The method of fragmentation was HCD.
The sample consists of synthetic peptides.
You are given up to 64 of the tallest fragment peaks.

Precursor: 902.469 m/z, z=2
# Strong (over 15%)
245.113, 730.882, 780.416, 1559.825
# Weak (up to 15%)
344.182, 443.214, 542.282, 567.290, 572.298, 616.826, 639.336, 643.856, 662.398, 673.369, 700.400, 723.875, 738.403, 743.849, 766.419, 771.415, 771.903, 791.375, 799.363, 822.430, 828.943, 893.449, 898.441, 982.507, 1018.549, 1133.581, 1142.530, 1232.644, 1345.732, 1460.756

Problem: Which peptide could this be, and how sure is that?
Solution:
1. LHANLLC[+57.0215]PVDVLDVPE, probability 99%

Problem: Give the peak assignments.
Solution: 245.113 -> y2; 1559.825 -> b14; 730.882 -> b13++; 780.416 -> b14++; 822.430 -> b7; 1460.756 -> b13; 616.826 -> b11++; 662.398 -> b6; 344.182 -> y3; 1232.644 -> b11; 639.336 -> PVDVLD internal; 771.903 -> b14-NH3++; 1018.549 -> b9; 982.507 -> y9; 1345.732 -> b12; 673.369 -> b12++; 1133.581 -> b10; 828.943 -> b15++; 771.415 -> b14-H2O++; 567.290 -> b10++; 1142.530 -> y10; 572.298 -> y5; 443.214 -> DVLD internal

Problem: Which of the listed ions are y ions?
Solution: y2, y3, y5, y9 and y10.

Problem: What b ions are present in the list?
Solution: b6, b7, b9, b10, b11, b12, b13, b14 and b15.